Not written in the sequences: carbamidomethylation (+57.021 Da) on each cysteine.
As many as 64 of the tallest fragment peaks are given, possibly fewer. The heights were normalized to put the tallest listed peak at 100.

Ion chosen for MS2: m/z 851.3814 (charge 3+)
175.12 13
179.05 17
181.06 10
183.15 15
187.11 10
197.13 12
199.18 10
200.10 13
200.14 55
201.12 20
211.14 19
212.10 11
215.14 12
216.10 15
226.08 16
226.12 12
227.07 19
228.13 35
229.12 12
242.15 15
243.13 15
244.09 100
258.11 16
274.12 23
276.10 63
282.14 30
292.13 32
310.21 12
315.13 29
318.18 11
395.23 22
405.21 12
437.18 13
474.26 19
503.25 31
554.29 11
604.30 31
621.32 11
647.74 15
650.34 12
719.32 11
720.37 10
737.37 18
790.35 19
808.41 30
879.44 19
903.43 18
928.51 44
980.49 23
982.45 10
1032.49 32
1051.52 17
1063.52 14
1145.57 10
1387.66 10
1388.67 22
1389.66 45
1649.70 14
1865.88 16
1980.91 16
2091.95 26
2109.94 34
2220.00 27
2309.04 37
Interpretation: DQAQEDAQVAAEILEIADTPSGDK plus a calcium ion in place of two protons (+37.947 Da), site not determined
Estimated confidence: 90%
Species: Mus musculus
Identified fragments:
175.12 13 none
179.05 17 none
181.06 10 none
183.15 15 none
187.11 10 none
197.13 12 none
199.18 10 none
200.10 13 none
200.14 55 none
201.12 20 none
211.14 19 none
212.10 11 none
215.14 12 none
216.10 15 a2+
226.08 16 b2-H2O+
226.12 12 none
227.07 19 b2-NH3+
228.13 35 none
229.12 12 none
242.15 15 int VAA
243.13 15 none
244.09 100 b2+
258.11 16 none
274.12 23 none
276.10 63 none
282.14 30 none
292.13 32 none
310.21 12 none
315.13 29 b3+
318.18 11 none
395.23 22 none
405.21 12 none
437.18 13 none
474.26 19 none
503.25 31 y5+
554.29 11 none
604.30 31 y6+
621.32 11 y12-NH3++
647.74 15 none
650.34 12 none
719.32 11 y7+
720.37 10 none
737.37 18 none
790.35 19 y8+
808.41 30 none
879.44 19 none
903.43 18 y9+
928.51 44 none
980.49 23 none
982.45 10 y19-NH3++
1032.49 32 y10+
1051.52 17 none
1063.52 14 none
1145.57 10 y11+
1387.66 10 none
1388.67 22 none
1389.66 45 none
1649.70 14 b15+
1865.88 16 y18+
1980.91 16 y19+
2091.95 26 y20-H2O+
2109.94 34 y20+
2220.00 27 y21-H2O+
2309.04 37 y22+

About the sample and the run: The origin of the sample is Mus musculus. Sample details: strain: NOD; material: pancreatic islets. Protease for the digest: trypsin. Note that the instrument was timsTOF. Fragment peaks have been charge-reduced to 1+ wherever their charge could be determined.